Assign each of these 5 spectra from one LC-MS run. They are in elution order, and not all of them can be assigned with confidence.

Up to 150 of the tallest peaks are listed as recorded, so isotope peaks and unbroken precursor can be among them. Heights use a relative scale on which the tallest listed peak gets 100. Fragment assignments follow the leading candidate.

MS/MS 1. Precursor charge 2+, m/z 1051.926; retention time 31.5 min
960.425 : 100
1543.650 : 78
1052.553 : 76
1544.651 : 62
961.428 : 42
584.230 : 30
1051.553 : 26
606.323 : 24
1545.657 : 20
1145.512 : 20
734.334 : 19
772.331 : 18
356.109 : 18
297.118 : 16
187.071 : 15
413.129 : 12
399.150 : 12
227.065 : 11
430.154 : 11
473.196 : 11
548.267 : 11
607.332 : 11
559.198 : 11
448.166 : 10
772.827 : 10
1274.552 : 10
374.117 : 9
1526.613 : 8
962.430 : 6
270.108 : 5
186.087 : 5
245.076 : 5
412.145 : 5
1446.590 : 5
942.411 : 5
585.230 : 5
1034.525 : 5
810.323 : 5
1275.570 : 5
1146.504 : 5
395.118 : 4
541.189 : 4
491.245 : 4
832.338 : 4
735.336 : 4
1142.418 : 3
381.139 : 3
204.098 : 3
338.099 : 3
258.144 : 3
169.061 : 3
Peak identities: 169.061 int. EG-H2O, 186.087 int. GQ, 187.071 int. EG, 227.065 b2-H2O, 245.076 b2, 258.144 y2-H2O, 270.108 int. PGD, 356.109 b3-H2O, 374.117 b3, 399.150 int. PGDE, 413.129 b4-H2O, 430.154 int. DEGQ, 491.245 y4, 541.189 b5-H2O, 548.267 y5, 559.198 b5, 584.230 int. PGDEGQ, 585.230 int. PGDEGQ isotope, 734.334 y7, 735.336 y7 isotope, 772.331 y15++, 772.827 y15++ isotope, 942.411 y9-H2O, 960.425 y9, 961.428 y9 isotope, 962.430 y9 2nd isotope, 1142.418 b11, 1145.512 y11, 1274.552 y12, 1446.590 y14, 1526.613 y15-NH3, 1543.650 y15, 1544.651 y15 isotope, 1545.657 y15 2nd isotope
Likeliest peptide: EDEGQPGDEGQPEGEGSQEK as its M+1 isotope (very strong)

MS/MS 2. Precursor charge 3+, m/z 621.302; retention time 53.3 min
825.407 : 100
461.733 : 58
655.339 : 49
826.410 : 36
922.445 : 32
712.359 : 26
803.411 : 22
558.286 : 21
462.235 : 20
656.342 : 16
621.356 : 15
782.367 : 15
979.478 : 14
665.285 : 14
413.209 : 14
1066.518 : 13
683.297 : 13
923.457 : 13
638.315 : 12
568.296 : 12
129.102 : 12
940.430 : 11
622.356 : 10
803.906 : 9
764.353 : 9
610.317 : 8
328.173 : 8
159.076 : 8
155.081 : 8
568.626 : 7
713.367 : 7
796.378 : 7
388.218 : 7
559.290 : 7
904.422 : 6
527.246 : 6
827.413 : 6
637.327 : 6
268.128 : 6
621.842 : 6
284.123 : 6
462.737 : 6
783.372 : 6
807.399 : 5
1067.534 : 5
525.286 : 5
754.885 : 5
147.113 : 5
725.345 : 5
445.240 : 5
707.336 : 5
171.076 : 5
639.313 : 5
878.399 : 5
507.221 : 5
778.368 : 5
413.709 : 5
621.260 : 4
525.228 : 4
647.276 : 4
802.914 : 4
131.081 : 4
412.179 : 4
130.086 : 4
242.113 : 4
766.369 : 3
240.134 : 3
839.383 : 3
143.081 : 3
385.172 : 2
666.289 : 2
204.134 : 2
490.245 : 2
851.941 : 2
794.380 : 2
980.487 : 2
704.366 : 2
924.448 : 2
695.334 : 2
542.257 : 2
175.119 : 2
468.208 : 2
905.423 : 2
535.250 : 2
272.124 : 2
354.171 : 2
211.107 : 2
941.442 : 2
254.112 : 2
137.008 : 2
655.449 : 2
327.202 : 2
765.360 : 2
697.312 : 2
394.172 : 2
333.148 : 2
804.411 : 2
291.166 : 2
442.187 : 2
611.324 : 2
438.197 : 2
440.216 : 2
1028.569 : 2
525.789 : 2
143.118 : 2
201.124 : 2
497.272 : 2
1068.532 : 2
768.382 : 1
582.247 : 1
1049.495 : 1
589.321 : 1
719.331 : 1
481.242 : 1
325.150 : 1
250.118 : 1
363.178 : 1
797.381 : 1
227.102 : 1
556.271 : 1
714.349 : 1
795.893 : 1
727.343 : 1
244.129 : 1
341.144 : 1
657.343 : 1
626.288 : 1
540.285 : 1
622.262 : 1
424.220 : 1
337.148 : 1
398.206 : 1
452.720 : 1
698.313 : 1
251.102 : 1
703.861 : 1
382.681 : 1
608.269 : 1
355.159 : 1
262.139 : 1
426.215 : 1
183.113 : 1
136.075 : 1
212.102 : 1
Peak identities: 129.102 y1-H2O, 130.086 y1-NH3, 131.081 a2, 143.081 int. GP[+15.9949]-CO, 147.113 y1, 155.081 int. GP, 159.076 b2, 171.076 int. GP[+15.9949], 183.113 int. PP[+15.9949]-CO, 201.124 int. IS, 204.134 y2, 211.107 int. PP[+15.9949], 227.102 int. P[+15.9949]P[+15.9949], 242.113 int. GPS, 244.129 a3, 254.112 b3-H2O, 268.128 int. P[+15.9949]GP, 272.124 b3, 284.123 int. GP[+15.9949]P[+15.9949], 291.166 y3, 325.150 int. GPP[+15.9949]G, 328.173 y7++, 341.144 int. GP[+15.9949]P[+15.9949]G, 355.159 int. P[+15.9949]GPS, 385.172 b4, 388.218 y4, 412.179 int. P[+15.9949]GPSG, 413.209 y9++, 413.709 y9++ isotope, 438.197 int. P[+15.9949]GPP[+15.9949]G, 442.187 b5, 445.240 y5, 461.733 y10++, 462.235 y10++ isotope, 462.737 y10++ 2nd isotope, 468.208 int. P[+15.9949]P[+15.9949]GPS, 481.242 y11-H2O++, 490.245 y11++, 525.228 int. P[+15.9949]P[+15.9949]GPSG, 535.250 int. PP[+15.9949]GPP[+15.9949]G, 540.285 y6-H2O, 558.286 y6, 559.290 y6 isotope, 608.269 b7-H2O, 637.327 y7-H2O, 638.315 y7-NH3, 639.313 y7-NH3 isotope, 655.339 y7, 656.342 y7 isotope, 657.343 y7 2nd isotope, 665.285 b8-H2O, 666.289 b8-H2O isotope, 683.297 b8, 695.334 y8-NH3, 712.359 y8, 713.367 y8 isotope, 768.382 a9, 778.368 b9-H2O, 795.893 y18++, 796.378 b9, 797.381 b9 isotope, 807.399 y9-H2O, 825.407 y9, 826.410 y9 isotope, 827.413 y9 2nd isotope, 940.430 b11, 979.478 y11, 980.487 y11 isotope, 1049.495 y12-NH3, 1066.518 y12
Likeliest peptide: TGP[+15.9949]P[+15.9949]GPSGISGPP[+15.9949]GPP[+15.9949]GPSGK (strong)

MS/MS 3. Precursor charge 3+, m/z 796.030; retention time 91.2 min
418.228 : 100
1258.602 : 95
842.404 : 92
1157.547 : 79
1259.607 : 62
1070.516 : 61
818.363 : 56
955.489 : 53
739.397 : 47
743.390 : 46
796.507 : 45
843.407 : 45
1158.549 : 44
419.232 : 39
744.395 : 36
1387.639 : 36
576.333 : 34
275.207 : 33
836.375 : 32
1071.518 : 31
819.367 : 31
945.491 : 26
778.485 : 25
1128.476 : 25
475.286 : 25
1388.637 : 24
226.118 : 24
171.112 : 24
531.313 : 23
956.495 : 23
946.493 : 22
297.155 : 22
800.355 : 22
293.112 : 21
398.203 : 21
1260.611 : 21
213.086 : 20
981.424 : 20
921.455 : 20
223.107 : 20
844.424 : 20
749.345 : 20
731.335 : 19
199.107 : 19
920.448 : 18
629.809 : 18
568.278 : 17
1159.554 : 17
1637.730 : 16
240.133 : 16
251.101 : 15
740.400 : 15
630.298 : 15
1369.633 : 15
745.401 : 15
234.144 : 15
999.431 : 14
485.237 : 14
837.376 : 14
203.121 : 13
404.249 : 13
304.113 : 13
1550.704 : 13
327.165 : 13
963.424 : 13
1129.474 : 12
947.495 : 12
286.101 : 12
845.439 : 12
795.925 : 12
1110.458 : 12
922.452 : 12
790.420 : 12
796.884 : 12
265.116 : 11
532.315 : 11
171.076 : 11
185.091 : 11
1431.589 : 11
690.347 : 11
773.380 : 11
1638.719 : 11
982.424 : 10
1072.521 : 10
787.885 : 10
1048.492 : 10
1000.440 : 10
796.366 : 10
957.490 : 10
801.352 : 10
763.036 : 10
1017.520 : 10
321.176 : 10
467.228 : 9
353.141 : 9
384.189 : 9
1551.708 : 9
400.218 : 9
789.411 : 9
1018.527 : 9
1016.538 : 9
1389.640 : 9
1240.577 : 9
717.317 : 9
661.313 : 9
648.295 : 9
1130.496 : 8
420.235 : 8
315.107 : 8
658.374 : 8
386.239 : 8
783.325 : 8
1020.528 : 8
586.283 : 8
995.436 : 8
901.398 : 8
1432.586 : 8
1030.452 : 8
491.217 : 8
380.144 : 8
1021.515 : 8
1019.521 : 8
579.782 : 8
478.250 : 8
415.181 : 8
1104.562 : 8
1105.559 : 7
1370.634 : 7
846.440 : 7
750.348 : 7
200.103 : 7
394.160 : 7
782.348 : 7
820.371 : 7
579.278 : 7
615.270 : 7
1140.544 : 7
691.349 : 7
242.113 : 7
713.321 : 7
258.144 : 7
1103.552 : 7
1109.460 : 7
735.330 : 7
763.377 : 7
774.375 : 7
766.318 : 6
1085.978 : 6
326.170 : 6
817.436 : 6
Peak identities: 171.112 a2, 199.107 b2, 200.103 int. QA, 223.107 int. YS-CO, 226.118 int. PQ, 240.133 int. EK-H2O, 251.101 int. YS, 258.144 int. EK, 265.116 int. TY, 275.207 y2, 286.101 int. TSD-H2O, 293.112 int. YE, 297.155 int. PQA, 304.113 int. TSD, 327.165 b3, 380.144 int. SYE, 384.189 int. PQAS, 386.239 y3-H2O, 394.160 int. YET, 398.203 b4, 404.249 y3, 467.228 b5-H2O, 475.286 y4, 478.250 y8++, 485.237 b5, 576.333 y5, 579.278 y10++, 579.782 y10++ isotope, 586.283 b6, 648.295 int. PQASTY, 731.335 b7-H2O, 739.397 y6, 740.400 y6 isotope, 749.345 b7, 750.348 b7 isotope, 818.363 b8-H2O, 819.367 b8-H2O isotope, 820.371 b8-H2O 2nd isotope, 836.375 b8, 837.376 b8 isotope, 842.404 y7, 843.407 y7 isotope, 955.489 y8, 956.495 y8 isotope, 957.490 y8 2nd isotope, 981.424 b9-H2O, 982.424 b9-H2O isotope, 999.431 b9, 1000.440 b9 isotope, 1030.452 y18++, 1070.516 y9, 1071.518 y9 isotope, 1072.521 y9 2nd isotope, 1085.978 y19-NH3++, 1128.476 b10, 1129.474 b10 isotope, 1157.547 y10, 1158.549 y10 isotope, 1159.554 y10 2nd isotope, 1240.577 y11-H2O, 1258.602 y11, 1259.607 y11 isotope, 1260.611 y11 2nd isotope, 1369.633 y12-H2O, 1370.634 y12-H2O isotope, 1387.639 y12, 1388.637 y12 isotope, 1389.640 y12 2nd isotope, 1431.589 b13, 1432.586 b13 isotope, 1550.704 y13, 1551.708 y13 isotope, 1637.730 y14, 1638.719 y14 isotope
Likeliest peptide: TPQASTYSYETSDLCYTAEKK (strong); PTQASTYSYETSDLCYTAEKK (very weak)

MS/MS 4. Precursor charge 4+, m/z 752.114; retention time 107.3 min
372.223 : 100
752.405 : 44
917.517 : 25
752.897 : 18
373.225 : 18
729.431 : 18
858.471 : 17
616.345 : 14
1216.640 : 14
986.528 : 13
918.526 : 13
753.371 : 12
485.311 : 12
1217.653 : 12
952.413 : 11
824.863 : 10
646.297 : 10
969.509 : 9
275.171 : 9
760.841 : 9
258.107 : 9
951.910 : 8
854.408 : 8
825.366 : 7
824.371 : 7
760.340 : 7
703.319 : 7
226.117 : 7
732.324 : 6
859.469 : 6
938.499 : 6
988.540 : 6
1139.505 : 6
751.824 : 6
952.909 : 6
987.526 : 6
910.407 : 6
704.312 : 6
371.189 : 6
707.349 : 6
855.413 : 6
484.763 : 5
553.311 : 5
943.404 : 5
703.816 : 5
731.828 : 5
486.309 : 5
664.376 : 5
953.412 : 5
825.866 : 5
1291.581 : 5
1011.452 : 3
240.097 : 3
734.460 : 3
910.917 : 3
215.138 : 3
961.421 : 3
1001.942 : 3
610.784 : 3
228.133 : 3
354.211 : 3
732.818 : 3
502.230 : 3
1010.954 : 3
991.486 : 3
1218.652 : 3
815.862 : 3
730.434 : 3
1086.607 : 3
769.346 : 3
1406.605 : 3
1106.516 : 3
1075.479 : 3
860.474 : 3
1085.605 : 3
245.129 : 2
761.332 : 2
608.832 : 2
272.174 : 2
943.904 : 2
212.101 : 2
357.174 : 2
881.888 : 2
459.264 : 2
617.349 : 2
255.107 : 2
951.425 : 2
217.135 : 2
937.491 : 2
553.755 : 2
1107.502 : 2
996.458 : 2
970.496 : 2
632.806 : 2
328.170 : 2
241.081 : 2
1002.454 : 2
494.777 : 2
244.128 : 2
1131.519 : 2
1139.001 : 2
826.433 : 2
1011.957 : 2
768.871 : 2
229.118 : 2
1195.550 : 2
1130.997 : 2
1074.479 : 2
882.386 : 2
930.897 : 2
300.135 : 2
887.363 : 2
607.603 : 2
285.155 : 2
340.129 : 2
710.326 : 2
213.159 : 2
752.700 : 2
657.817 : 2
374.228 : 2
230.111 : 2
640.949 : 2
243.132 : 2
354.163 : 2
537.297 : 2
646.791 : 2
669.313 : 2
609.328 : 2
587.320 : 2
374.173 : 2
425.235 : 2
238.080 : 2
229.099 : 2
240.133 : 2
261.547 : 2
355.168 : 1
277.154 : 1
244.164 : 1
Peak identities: 212.101 int. GGP, 215.138 int. EI-CO, 217.135 int. IM-CO, 226.117 int. PAG, 228.133 int. VQ, 230.111 int. QE-CO, 240.097 int. QE-H2O, 243.132 int. EI, 245.129 int. IM, 258.107 int. QE, 275.171 y3, 328.170 b4, 354.211 y4-H2O, 357.174 int. VQE, 371.189 int. QEI, 372.223 y4, 373.225 y4 isotope, 374.173 int. EIM, 374.228 y4 2nd isotope, 484.763 y9-H2O++, 485.311 y5, 502.230 int. QEIM, 553.755 b11++, 610.784 b12++, 616.345 y6, 617.349 y6 isotope, 640.949 b20+++, 646.297 b13++, 703.319 b14++, 703.816 b14++ isotope, 704.312 b14++ 2nd isotope, 707.349 b8, 729.431 y7, 730.434 y7 isotope, 731.828 b15++, 732.324 b15++ isotope, 760.340 b16++, 760.841 b16++ isotope, 815.862 b17-NH3++, 824.371 b17++, 826.433 a9, 854.408 b9, 855.413 b9 isotope, 858.471 y8, 859.469 y8 isotope, 860.474 y8 2nd isotope, 881.888 b18++, 882.386 b18++ isotope, 910.407 b19++, 951.910 b20-H2O++, 952.413 b20-NH3++, 952.909 b20-NH3++ isotope, 953.412 b20-NH3++ 2nd isotope, 969.509 y9-NH3, 986.528 y9, 987.526 y9 isotope, 991.486 b10, 1001.942 b21-NH3++, 1074.479 b22++, 1085.605 y10, 1086.607 y10 isotope, 1106.516 b11, 1139.001 b23++, 1195.550 b24++, 1291.581 b13
Likeliest peptide: GRGGPPGQFHDNANGGQN[+0.9840]GTVQEIMIPAGK (moderate); GRGGPPGQFHDNANGGQ[+0.9840]NGTVQEIMIPAGK (very weak)

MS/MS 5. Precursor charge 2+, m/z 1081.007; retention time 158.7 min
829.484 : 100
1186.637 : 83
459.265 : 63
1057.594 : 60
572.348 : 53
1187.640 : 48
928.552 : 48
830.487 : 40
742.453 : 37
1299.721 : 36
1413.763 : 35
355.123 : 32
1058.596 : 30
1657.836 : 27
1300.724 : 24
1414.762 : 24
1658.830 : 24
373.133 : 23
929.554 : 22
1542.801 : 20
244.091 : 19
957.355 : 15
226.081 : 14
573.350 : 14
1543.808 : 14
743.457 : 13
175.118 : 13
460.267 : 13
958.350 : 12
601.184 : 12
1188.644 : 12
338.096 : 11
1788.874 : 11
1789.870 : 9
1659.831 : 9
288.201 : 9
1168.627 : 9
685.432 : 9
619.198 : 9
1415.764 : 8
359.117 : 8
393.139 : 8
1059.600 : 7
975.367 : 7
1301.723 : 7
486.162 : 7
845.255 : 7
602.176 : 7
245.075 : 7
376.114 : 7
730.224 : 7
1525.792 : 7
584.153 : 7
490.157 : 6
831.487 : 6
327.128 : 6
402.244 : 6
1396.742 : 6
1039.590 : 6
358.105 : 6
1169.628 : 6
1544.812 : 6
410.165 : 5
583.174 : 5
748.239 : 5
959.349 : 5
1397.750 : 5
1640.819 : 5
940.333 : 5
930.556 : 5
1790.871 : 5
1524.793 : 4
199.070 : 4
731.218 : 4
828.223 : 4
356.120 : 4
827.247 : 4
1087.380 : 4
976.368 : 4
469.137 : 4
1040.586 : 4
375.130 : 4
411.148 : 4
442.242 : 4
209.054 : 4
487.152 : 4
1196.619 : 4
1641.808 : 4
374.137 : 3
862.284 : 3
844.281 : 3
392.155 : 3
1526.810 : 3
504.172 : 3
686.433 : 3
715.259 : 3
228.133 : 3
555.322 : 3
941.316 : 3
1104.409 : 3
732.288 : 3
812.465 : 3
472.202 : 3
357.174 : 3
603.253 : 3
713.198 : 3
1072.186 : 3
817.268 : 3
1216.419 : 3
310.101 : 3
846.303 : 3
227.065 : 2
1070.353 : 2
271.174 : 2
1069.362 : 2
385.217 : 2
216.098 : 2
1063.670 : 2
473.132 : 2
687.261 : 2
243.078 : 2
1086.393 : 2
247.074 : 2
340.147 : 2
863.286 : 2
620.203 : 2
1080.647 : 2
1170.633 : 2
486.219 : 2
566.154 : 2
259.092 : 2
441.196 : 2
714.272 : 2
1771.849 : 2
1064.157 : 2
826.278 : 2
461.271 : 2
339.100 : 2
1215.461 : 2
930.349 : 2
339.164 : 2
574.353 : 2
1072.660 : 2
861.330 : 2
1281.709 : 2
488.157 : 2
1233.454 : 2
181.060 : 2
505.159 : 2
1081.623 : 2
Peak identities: 175.118 y1, 216.098 a2, 226.081 b2-H2O, 227.065 b2-NH3, 228.133 int. NL, 244.091 b2, 245.075 int. DE, 247.074 int. MD, 259.092 int. EQ[+0.9840], 271.174 y2-NH3, 288.201 y2, 339.164 int. ENL-H2O, 355.123 b3-H2O, 357.174 int. ENL, 358.105 int. EMD-H2O, 359.117 int. DEN, 373.133 b3, 374.137 b3 isotope, 375.130 int. NEM, 376.114 int. EMD, 385.217 y3-NH3, 402.244 y3, 442.242 y4-NH3, 459.265 y4, 460.267 y4 isotope, 461.271 y4 2nd isotope, 472.202 int. DENL, 486.162 b4-H2O, 486.219 int. ENLE, 487.152 b4-NH3, 488.157 b4-NH3 isotope, 490.157 int. NEMD, 504.172 b4, 505.159 int. EMDE, 555.322 y5-NH3, 572.348 y5, 573.350 y5 isotope, 574.353 y5 2nd isotope, 601.184 b5-H2O, 602.176 b5-NH3, 619.198 b5, 620.203 b5 isotope, 685.432 y6, 686.433 y6 isotope, 730.224 b6-H2O, 731.218 b6-NH3, 742.453 y7, 743.457 y7 isotope, 748.239 b6, 812.465 y8-NH3, 829.484 y8, 830.487 y8 isotope, 831.487 y8 2nd isotope, 844.281 b7-H2O, 845.255 b7-NH3, 862.284 b7, 863.286 b7 isotope, 928.552 y9, 929.554 y9 isotope, 930.556 y9 2nd isotope, 957.355 b8-H2O, 958.350 b8-H2O isotope, 959.349 b8-H2O 2nd isotope, 975.367 b8, 976.368 b8 isotope, 1039.590 y10-H2O, 1040.586 y10-H2O isotope, 1057.594 y10, 1058.596 y10 isotope, 1059.600 y10 2nd isotope, 1086.393 b9-H2O, 1087.380 b9-NH3, 1104.409 b9, 1168.627 y11-H2O, 1169.628 y11-H2O isotope, 1170.633 y11-H2O 2nd isotope, 1186.637 y11, 1187.640 y11 isotope, 1188.644 y11 2nd isotope, 1216.419 b10-NH3, 1233.454 b10, 1281.709 y12-H2O, 1299.721 y12, 1300.724 y12 isotope, 1301.723 y12 2nd isotope, 1396.742 y13-NH3, 1397.750 y13-NH3 isotope, 1413.763 y13, 1414.762 y13 isotope, 1415.764 y13 2nd isotope, 1524.793 y14-H2O, 1525.792 y14-H2O isotope, 1542.801 y14, 1543.808 y14 isotope, 1544.812 y14 2nd isotope, 1657.836 y15, 1658.830 y15 isotope, 1659.831 y15 2nd isotope, 1771.849 y16-NH3, 1788.874 y16, 1789.870 y16 isotope, 1790.871 y16 2nd isotope
Likeliest peptide: ENEMDENLEQ[+0.9840]VSGIIGNLR (very strong)

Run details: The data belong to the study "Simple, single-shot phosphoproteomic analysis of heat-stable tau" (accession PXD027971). The study covers Macaca mulatta and Rattus norvegicus. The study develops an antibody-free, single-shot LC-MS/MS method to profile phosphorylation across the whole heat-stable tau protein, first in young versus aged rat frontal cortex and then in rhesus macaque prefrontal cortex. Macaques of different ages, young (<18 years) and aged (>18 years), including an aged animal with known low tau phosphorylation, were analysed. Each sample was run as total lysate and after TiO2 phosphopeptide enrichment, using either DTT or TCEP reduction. Recorded for this sample: material: dorsolateral prefrontal cortex; time: 15.5 years of age; age group: young; extract: heat-stable fraction, total lysate (unenriched). Digested with trypsin. What were the spectra measured on? Q Exactive.